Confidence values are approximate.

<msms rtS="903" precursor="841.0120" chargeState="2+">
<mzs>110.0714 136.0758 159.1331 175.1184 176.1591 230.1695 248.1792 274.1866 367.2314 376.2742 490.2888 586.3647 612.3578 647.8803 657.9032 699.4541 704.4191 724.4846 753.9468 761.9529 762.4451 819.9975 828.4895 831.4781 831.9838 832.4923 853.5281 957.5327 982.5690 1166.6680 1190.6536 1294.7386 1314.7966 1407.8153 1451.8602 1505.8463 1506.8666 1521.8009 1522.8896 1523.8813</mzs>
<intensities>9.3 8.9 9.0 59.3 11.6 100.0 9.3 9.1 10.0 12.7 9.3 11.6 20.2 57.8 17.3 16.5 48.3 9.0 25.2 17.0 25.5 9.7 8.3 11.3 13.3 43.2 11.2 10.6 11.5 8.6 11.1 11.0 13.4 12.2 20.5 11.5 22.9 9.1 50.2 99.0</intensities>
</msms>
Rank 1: (tmt)-HK(tmt)EELAGALVR
Confidence in the match: secure
Calculated mass: 1680.0088 Da; Intensity explained: 58%; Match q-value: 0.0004; Order taken from the database: A6-G7
Assigned peaks: {"175.12": "y1", "274.19": "y2", "586.36": "y6", "699.45": "y7", "828.49": "y8", "957.53": "y9", "1314.80": "y10", "657.90": "y10++", "367.23": "b1", "724.48": "b2", "853.53": "b3", "982.57": "b4", "612.36": "b7++", "1294.74": "b8", "647.88": "b8++", "1407.82": "b9", "704.42": "b9++", "753.95": "b10++", "832.49": "parent-NH3++", "110.07": "H immonium", "230.17": "cleaved tag"}

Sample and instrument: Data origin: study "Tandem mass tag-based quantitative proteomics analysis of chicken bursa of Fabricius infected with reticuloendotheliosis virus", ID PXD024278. Source organism: Gallus gallus. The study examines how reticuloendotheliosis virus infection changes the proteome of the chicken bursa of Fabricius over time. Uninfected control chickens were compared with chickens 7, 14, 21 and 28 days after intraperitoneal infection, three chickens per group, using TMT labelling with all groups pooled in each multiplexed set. Sample conditions: strain: specific-pathogen-free chicken; material: bursa of Fabricius; fraction: 5. The proteins were cleaved with trypsin. Data were collected with HCD fragmentation on Q Exactive Plus.